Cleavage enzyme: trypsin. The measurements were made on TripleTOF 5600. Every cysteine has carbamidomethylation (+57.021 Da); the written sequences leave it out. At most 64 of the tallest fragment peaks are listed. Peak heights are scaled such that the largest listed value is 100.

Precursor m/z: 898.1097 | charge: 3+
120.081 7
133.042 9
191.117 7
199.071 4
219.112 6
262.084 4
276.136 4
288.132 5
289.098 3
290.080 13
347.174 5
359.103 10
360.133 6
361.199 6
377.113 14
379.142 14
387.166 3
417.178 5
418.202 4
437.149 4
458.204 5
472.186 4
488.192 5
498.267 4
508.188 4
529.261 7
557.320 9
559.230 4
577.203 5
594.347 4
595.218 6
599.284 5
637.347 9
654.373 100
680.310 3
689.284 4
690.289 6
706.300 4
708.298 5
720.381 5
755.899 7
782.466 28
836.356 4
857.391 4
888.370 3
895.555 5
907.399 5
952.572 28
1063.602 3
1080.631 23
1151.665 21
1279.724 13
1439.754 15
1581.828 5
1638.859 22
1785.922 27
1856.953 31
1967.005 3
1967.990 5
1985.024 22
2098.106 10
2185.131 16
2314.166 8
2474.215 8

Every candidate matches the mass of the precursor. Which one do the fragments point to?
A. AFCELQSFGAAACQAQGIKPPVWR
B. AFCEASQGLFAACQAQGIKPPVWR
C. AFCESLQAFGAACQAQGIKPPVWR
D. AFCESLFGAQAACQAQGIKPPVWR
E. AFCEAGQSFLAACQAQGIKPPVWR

Answer: C
Count of matched b and y ions: 21 for A, 19 for B, 28 for C, 23 for D and 19 for E.

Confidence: 0.99
Peak annotations: 120.081 = Imm-F | 133.042 = Imm-C(cam) | 191.117 = a2 | 219.112 = b2 | 262.084 = int(CE-28) | 276.136 = int(AFG) | 289.098 = int(CQ) | 290.080 = int(CE) | 347.174 = int(QAF) | 359.103 = int(CES-18) | 360.133 = int(ACQ) | 361.199 = y2 | 377.113 = int(CES) | 379.142 = b3 | 437.149 = int(FCE) | 488.192 = int(CQAQ) | 508.188 = b4 | 557.320 = y4 | 577.203 = b5-18 | 595.218 = b5 | 637.347 = y5-17 | 654.373 = y5 | 680.310 = a6 | 690.289 = b6-18 | 708.298 = b6 | 720.381 = y12^2 | 755.899 = y13^2 | 782.466 = y6 | 836.356 = b7 | 895.555 = y7 | 907.399 = b8 | 952.572 = y8 | 1063.602 = y9-17 | 1080.631 = y9 | 1151.665 = y10 | 1279.724 = y11 | 1439.754 = y12 | 1581.828 = y14 | 1638.859 = y15 | 1785.922 = y16 | 1856.953 = y17 | 1967.990 = y18-17 | 1985.024 = y18 | 2098.106 = y19 | 2185.131 = y20 | 2314.166 = y21 | 2474.215 = y22